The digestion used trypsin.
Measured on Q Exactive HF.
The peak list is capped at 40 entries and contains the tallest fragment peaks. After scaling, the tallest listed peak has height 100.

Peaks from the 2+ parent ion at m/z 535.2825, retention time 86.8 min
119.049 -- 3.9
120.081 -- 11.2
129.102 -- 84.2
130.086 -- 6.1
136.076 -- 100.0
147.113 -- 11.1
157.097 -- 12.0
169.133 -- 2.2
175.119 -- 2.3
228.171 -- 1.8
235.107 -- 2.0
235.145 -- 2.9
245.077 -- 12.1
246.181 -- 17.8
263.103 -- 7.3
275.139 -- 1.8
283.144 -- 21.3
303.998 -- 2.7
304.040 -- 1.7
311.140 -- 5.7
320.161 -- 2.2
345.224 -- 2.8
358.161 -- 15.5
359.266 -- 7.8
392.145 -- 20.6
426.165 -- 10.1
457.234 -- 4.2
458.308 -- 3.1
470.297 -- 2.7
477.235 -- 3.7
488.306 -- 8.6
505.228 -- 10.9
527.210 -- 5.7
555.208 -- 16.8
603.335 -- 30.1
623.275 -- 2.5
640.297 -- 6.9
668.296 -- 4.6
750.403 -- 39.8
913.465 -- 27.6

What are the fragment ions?
147.113 y1 +K, 246.181 y2 +V, 359.266 y3 +I, 488.306 y4 +E, 603.335 y5 +D, 750.403 y6 +F, 913.465 y7 +Y, 457.234 y7 2+, 157.097 b2 +GV, 320.161 b3 +Y, 130.086 y1-NH3, 228.171 y2-H2O, 470.297 y4-H2O, 129.102 a2, 235.107 internal FD-CO, 245.077 internal DE, 263.103 internal FD, 283.144 internal YF-CO, 311.140 internal YF, 358.161 internal DEI, 392.145 internal FDE, 426.165 internal YFD, 505.228 internal FDEI, 555.208 internal YFDE, 120.081 imm F, 136.076 imm Y

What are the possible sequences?
GVYFDEIVK
Match confidence: very strong

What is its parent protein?
cysteine desulfurase (nifS, A0AAI8QG93), residues 82 to 90.

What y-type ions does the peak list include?
y1, y2, y3, y4, y5, y6 and y7.

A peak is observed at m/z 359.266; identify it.
For m/z 359.266, the assignment is y3: the last 3 residues (IVK), charge 1+.